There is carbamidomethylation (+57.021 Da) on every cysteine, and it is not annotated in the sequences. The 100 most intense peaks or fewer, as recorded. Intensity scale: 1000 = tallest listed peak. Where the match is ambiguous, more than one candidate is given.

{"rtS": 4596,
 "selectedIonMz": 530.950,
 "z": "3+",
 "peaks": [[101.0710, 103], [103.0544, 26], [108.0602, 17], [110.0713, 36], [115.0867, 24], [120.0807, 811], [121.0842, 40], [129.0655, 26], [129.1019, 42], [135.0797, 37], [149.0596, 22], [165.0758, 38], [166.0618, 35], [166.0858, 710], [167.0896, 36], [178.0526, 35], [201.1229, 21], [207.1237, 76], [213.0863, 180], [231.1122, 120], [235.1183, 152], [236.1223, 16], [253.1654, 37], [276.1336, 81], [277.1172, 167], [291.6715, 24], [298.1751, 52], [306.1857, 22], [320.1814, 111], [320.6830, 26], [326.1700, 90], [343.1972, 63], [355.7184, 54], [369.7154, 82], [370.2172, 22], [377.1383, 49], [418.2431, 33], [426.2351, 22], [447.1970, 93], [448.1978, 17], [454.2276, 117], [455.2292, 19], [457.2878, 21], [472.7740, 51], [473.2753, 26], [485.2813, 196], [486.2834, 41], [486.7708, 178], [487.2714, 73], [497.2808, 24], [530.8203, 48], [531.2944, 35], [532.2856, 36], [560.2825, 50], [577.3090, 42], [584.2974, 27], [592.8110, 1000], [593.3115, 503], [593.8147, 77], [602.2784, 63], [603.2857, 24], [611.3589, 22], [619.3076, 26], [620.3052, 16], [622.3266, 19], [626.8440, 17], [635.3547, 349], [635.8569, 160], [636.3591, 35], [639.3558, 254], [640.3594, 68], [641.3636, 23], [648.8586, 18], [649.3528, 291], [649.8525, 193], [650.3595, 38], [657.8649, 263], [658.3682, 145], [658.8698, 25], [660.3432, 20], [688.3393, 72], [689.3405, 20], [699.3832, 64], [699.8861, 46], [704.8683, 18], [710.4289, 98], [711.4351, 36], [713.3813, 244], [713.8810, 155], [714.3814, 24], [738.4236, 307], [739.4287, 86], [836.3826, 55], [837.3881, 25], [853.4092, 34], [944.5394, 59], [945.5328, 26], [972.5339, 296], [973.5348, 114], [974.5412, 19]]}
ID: IRSQPGVPHPDIQF (99%)
Share of listed intensity explained: 78% | Protein: Choline dehydrogenase, mitochondrial (CHDH, Q8NE62) | Location: 387-400 | Organism: Homo sapiens | Measured neutral mass: 1589.828 Da | Residues the ladder does not order: I1-Q4, P10-D11
Peak annotations: y1 (166.0858), y5 (619.3076), b4 (485.2813), b5²⁺ (291.6715), b6 (639.3558), b6²⁺ (320.1814), b7 (738.4236), b7²⁺ (369.7154), b8²⁺ (418.2431), b9 (972.5339), b9²⁺ (486.7708), b11²⁺ (592.8110), b12²⁺ (649.3528), b13²⁺ (713.3813), y2-H2O (276.1336), y2-NH3 (277.1172), y5-NH3 (602.2784), b2-NH3 (253.1654), b6-NH3 (622.3266), b11-NH3²⁺ (584.2974), b13-NH3²⁺ (704.8683), a4 (457.2878), a6 (611.3589), a7 (710.4289), a9 (944.5394), int(PH-CO) (207.1237), int(PD) (213.0863), int(PH) (235.1183), int(PDI) (326.1700), int(PHPD) (447.1970), int(PDIQ) (454.2276), int(PHPDI) (560.2825), int(PHPDIQ) (688.3393), imm(Q) (101.0710), imm(H) (110.0713), imm(F) (120.0807), imm(F)+i (121.0842), y1+i (167.0896), int(PH)+i (236.1223), b6²⁺+i (320.6830), b7²⁺+i (370.2172), int(PHPD)+i (448.1978), int(PDIQ)+i (455.2292), b4+i (486.2834), b9²⁺+i (487.2714), b11²⁺+i (593.3115), b11²⁺+2i (593.8147), y5-NH3+i (603.2857), y5+i (620.3052), b6+i (640.3594), b6+2i (641.3636), b12²⁺+i (649.8525), b12²⁺+2i (650.3595), int(PHPDIQ)+i (689.3405), a7+i (711.4351), b13²⁺+i (713.8810), b13²⁺+2i (714.3814), b7+i (739.4287), b9+i (973.5348), b9+2i (974.5412)

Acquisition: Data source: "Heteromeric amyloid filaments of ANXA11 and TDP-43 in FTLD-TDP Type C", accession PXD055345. Sample from Homo sapiens. Conditions of this sample: material: prefrontal cortex, sarkosyl-insoluble filament extract; clinical group: FTLD-TDP type C; extract: sarkosyl-insoluble, chymotrypsin digest; fraction: 5. The digestion used chymotrypsin. The measurements used Q Exactive Plus as the mass spectrometer and HCD for fragmentation.